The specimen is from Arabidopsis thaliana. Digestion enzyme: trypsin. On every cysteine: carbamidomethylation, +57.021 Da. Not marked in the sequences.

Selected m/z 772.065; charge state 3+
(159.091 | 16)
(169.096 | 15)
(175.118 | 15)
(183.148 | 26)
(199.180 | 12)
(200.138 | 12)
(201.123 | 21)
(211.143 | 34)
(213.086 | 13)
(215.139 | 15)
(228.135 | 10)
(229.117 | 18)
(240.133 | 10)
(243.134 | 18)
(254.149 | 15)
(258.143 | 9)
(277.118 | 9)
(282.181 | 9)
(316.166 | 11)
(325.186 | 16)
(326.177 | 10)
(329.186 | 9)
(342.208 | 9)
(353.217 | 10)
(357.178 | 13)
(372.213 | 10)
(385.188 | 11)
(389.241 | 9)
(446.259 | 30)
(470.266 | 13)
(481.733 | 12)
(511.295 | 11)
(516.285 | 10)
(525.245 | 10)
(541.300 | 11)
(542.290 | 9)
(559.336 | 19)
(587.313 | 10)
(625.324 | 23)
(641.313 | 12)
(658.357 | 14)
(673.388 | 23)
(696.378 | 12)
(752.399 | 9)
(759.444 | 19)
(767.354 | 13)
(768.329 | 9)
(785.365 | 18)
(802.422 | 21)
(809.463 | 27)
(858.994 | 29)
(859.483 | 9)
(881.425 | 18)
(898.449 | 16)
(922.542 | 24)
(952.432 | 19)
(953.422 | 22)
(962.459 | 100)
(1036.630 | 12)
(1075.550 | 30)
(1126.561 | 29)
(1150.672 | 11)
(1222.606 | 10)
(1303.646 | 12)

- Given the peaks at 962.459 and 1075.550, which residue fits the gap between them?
  The spacing comes out at 113.091. That corresponds to leucine or isoleucine (L/I), residue mass 113.084.

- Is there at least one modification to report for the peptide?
  No, none to report.

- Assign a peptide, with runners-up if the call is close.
  LENLAEDLLDLLCENLGLEK
ID confidence: 0.99

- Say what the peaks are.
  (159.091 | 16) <none>
(169.096 | 15) <none>
(175.118 | 15) <none>
(183.148 | 26) <none>
(199.180 | 12) <none>
(200.138 | 12) <internal NL-CO>
(201.123 | 21) <internal DL-CO>
(211.143 | 34) <none>
(213.086 | 13) <none>
(215.139 | 15) <a2>
(228.135 | 10) <internal NL>
(229.117 | 18) <internal DL>
(240.133 | 10) <none>
(243.134 | 18) <b2>
(254.149 | 15) <none>
(258.143 | 9) <y2-H2O>
(277.118 | 9) <none>
(282.181 | 9) <none>
(316.166 | 11) <none>
(325.186 | 16) <none>
(326.177 | 10) <none>
(329.186 | 9) <a3>
(342.208 | 9) <none>
(353.217 | 10) <none>
(357.178 | 13) <b3>
(372.213 | 10) <y3-NH3>
(385.188 | 11) <none>
(389.241 | 9) <y3>
(446.259 | 30) <y4>
(470.266 | 13) <b4>
(481.733 | 12) <y8(2+)>
(511.295 | 11) <none>
(516.285 | 10) <none>
(525.245 | 10) <none>
(541.300 | 11) <b5>
(542.290 | 9) <none>
(559.336 | 19) <y5>
(587.313 | 10) <none>
(625.324 | 23) <none>
(641.313 | 12) <none>
(658.357 | 14) <none>
(673.388 | 23) <y6>
(696.378 | 12) <none>
(752.399 | 9) <none>
(759.444 | 19) <none>
(767.354 | 13) <b7-H2O>
(768.329 | 9) <b7-NH3>
(785.365 | 18) <b7>
(802.422 | 21) <y7>
(809.463 | 27) <none>
(858.994 | 29) <none>
(859.483 | 9) <none>
(881.425 | 18) <b8-NH3>
(898.449 | 16) <b8>
(922.542 | 24) <none>
(952.432 | 19) <none>
(953.422 | 22) <none>
(962.459 | 100) <y8>
(1036.630 | 12) <none>
(1075.550 | 30) <y9>
(1126.561 | 29) <b10>
(1150.672 | 11) <none>
(1222.606 | 10) <b11-NH3>
(1303.646 | 12) <y11>

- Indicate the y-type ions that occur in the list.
  y3, y4, y5, y6, y7, y8, y9 and y11.

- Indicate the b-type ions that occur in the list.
  b2, b3, b4, b5, b7, b8 and b10.

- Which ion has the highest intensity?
  m/z 962.459, ion y8, the last 8 residues (CENLGLEK), charge 1+.